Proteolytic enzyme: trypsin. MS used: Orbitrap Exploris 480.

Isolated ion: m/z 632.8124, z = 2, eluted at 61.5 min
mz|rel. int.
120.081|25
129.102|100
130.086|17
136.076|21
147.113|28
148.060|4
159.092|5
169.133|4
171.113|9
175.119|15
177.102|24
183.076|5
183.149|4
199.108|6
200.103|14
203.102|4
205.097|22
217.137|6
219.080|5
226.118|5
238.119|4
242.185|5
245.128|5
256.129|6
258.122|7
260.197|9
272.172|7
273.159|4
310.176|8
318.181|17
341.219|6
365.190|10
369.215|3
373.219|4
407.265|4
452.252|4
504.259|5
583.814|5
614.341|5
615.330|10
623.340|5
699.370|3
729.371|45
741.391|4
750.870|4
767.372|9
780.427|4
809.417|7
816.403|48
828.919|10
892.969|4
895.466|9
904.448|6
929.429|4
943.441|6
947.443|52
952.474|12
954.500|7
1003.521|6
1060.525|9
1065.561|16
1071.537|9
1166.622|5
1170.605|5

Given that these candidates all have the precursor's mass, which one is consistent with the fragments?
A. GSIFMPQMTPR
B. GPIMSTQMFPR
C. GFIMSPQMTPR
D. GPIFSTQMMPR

Candidate C.

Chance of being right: 0.99
Fragment matches: imm. F (120.081), y1 (175.119), a2 (177.102), b2 (205.097), y2 (272.172), b3 (318.181), y6(2+) (365.190), y3 (373.219), y4 (504.259), y6 (729.371), y7 (816.403), y8-18 (929.429), y8 (947.443), y9 (1060.525)
Probable co-eluting peptide: IKGVGC(+57.02)LVKEDYEFLK, charge 3, m/z 633.34; its peaks: y1 (147.113), b2 (242.185), y2 (260.197), y3 (407.265), b6 (615.330), y5 (699.370), y7 (943.441), y8 (1071.537), y9 (1170.605)